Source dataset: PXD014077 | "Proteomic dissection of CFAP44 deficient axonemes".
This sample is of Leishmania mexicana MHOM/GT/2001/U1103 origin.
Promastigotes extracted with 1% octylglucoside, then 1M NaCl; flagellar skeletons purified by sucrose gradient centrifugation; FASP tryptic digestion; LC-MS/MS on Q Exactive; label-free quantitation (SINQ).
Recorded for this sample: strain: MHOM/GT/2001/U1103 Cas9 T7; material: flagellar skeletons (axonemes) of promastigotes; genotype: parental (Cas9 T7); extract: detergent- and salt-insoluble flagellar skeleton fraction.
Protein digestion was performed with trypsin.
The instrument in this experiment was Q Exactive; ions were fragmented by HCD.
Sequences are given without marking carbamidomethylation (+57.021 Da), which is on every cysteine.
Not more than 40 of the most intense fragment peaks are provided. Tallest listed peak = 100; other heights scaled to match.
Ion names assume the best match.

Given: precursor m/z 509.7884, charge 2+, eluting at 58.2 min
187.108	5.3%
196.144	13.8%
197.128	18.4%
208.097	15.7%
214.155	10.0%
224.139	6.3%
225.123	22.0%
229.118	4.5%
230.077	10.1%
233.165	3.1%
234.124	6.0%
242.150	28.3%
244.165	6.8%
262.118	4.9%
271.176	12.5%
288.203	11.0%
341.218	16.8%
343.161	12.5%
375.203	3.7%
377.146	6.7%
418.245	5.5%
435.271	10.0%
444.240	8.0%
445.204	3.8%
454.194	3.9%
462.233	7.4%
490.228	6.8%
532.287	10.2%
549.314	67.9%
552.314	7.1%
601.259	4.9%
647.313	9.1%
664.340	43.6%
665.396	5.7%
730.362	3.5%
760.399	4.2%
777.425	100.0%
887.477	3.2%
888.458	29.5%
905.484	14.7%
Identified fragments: y2 +LR = 288.203; y3 +F = 435.271; y4 +N = 549.314; y5 +D = 664.340; y6 +L = 777.425; y7 +Q = 905.484; b2 +LQ = 242.150; y2-NH3 = 271.176; y3-NH3 = 418.245; y4-NH3 = 532.287; y5-NH3 = 647.313; y6-NH3 = 760.399; y7-H2O = 887.477; y7-NH3 = 888.458; y7-H2O++ = 444.240; b2-H2O = 224.139; b2-NH3 = 225.123; a2 = 214.155; internal-LD = 229.118; internal-DN = 230.077; internal-NF-CO = 234.124; internal-NF = 262.118; internal-LDN = 343.161; internal-NFL = 375.203; internal-DNF = 377.146; internal-LDNF = 490.228
Proposed sequence: LQLDNFLR 0.99
Formula: C46H75N13O13
Calculated monoisotopic mass: 1017.5607 Da
Error: +1.5 ppm
Explained intensity: 80%
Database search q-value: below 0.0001
Precursor neutral mass: 1017.562 Da
Residues whose order the peaks leave open: L7-R8